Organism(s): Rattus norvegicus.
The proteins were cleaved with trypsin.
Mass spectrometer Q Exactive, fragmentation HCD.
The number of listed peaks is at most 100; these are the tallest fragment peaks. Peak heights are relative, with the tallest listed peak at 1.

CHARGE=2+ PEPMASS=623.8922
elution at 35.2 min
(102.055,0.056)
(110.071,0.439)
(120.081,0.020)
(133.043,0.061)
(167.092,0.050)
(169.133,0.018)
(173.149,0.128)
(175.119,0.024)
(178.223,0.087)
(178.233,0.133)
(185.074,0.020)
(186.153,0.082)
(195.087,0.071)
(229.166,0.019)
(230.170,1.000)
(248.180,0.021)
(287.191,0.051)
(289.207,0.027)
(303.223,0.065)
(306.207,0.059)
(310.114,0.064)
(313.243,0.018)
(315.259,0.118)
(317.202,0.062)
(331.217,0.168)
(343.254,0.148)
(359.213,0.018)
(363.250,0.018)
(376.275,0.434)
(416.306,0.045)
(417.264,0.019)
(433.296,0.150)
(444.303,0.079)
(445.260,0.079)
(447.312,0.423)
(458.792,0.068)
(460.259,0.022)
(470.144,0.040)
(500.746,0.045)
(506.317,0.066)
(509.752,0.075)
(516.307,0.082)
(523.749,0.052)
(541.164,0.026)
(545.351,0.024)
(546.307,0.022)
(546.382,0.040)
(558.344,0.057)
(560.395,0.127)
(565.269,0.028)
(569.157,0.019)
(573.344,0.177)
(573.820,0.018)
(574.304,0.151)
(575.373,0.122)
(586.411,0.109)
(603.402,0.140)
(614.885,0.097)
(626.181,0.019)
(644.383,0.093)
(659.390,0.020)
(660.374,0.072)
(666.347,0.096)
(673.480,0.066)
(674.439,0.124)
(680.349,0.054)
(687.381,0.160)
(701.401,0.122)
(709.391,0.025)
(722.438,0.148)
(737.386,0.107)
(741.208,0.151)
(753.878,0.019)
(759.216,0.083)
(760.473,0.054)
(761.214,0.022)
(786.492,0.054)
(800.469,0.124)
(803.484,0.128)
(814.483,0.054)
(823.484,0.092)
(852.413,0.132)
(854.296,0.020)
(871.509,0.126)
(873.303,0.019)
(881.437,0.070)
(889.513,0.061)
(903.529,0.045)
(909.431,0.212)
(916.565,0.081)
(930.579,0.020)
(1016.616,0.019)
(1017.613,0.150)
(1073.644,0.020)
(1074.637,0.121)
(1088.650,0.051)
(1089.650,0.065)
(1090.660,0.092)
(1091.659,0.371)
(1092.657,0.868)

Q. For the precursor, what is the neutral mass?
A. That works out to 1245.770 Da: (m/z − 1.00728) × 2.

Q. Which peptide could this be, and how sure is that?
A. [TMT6plex]-TIEAGIGK[TMT6plex]
Probability: 99%
Close rivals: n/a

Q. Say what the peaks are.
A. 102.055 (imm(E)) | 230.170 (intact tag) | 303.223 (a1) | 331.217 (b1) | 376.275 (y1) | 416.306 (a2) | 433.296 (y2) | 444.303 (b2) | 545.351 (a3) | 546.382 (y3) | 573.344 (b3) | 603.402 (y4) | 614.885 (parent-H2O 2+) | 644.383 (b4) | 674.439 (y5) | 701.401 (b5) | 786.492 (a6) | 803.484 (y6) | 814.483 (b6) | 871.509 (b7) | 916.565 (y7)